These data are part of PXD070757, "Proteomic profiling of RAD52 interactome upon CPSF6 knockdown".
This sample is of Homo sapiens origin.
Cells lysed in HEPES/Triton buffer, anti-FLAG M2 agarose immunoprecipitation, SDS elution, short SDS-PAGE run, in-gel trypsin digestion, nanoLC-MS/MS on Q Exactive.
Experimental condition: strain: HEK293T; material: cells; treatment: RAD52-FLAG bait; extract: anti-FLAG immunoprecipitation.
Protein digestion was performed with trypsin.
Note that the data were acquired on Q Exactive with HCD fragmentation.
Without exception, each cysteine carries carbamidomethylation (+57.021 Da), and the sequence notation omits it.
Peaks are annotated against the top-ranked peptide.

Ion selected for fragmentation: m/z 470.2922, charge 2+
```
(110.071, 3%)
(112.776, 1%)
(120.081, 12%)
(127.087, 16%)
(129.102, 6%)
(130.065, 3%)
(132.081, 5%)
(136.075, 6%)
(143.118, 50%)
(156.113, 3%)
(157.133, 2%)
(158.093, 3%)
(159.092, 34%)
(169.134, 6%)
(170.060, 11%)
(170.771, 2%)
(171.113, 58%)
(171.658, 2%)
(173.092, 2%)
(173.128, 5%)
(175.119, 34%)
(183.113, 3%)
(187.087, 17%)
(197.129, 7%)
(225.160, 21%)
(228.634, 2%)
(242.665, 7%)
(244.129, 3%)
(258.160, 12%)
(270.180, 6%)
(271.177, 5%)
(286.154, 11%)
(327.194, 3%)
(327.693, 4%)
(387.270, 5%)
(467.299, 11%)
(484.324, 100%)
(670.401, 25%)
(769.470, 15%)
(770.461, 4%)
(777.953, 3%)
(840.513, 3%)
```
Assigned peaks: 175.119 is y1 +R, 387.270 is y3 +VL, 484.324 is y4 +P, 242.665 is y4 2+, 670.401 is y5 +W, 769.470 is y6 +V, 840.513 is y7 +A, 171.113 is b2 +VA, 270.180 is b3 +V, 158.093 is y1-NH3, 271.177 is y2-NH3, 467.299 is y4-NH3, 327.194 is y5-NH3 2+, 143.118 is a2, 169.134 is PV-CO internal, 197.129 is PV internal, 258.160 is VW-CO internal, 286.154 is VW internal, 159.092 is imm(W)
Likeliest peptide: VAVWPVLR
How sure: 99%
Modified residues: none
Calculated mass: 938.5702 Da
Intensity explained: 74%
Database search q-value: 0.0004
Organism: Homo sapiens
Measured neutral mass: 938.570 Da
Residues the ladder does not order: V6-L7